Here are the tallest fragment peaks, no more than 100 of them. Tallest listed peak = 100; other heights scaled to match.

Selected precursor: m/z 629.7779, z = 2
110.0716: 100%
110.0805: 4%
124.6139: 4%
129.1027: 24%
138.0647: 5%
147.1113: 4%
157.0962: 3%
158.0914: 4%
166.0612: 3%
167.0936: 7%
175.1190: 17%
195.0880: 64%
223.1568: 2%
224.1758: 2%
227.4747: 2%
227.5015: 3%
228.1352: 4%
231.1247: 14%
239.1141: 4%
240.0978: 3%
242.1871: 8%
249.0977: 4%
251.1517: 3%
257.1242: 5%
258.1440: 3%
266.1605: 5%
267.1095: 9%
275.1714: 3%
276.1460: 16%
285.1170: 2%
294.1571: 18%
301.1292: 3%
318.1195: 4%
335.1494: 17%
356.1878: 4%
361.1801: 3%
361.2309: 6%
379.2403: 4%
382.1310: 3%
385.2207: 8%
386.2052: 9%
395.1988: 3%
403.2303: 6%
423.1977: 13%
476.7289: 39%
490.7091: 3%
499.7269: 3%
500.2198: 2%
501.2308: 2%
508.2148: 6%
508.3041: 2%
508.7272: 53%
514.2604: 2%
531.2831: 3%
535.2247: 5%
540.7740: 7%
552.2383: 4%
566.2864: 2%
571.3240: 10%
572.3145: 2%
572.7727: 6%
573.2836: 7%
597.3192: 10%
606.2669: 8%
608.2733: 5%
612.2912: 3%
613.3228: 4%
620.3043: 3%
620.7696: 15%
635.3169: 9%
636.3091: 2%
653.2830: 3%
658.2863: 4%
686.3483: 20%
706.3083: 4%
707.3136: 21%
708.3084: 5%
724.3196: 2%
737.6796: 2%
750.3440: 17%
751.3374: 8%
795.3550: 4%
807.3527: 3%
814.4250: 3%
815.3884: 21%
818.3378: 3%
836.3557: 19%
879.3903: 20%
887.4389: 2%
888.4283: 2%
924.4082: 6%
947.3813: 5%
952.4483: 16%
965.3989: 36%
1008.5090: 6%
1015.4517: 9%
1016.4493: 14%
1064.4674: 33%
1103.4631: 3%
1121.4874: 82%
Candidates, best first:
1. HGVEETAAEC(cam)R (0.99)
Mods: carbamidomethylation on C10
Intensity explained: 53%
Protein: 17beta-estradiol 17-dehydrogenase (HSD17B13, Q29RS1)
Residues the ladder does not order: none
Ions assigned: 110.0716 -> imm H, 129.1027 -> GV-CO internal, 157.0962 -> GV internal, 158.0914 -> y1-NH3, 167.0936 -> a2, 175.1190 -> y1, 195.0880 -> b2, 266.1605 -> a3, 276.1460 -> b3-H2O, 294.1571 -> b3, 318.1195 -> y2-NH3, 335.1494 -> y2, 423.1977 -> b4, 535.2247 -> y4, 552.2383 -> b5, 606.2669 -> y5, 620.7696 -> precursor-H2O++, 653.2830 -> b6, 706.3083 -> b7-H2O, 707.3136 -> y6, 724.3196 -> b7, 795.3550 -> b8, 818.3378 -> y7-H2O, 836.3557 -> y7, 924.4082 -> b9, 947.3813 -> y8-H2O, 965.3989 -> y8, 1064.4674 -> y9, 1121.4874 -> y10

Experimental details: The origin of the sample is Bos taurus. Sample conditions: strain: Holstein; material: rumen epithelium. Protease used: trypsin. The spectra come from Q Exactive HF, and fragmentation was by HCD.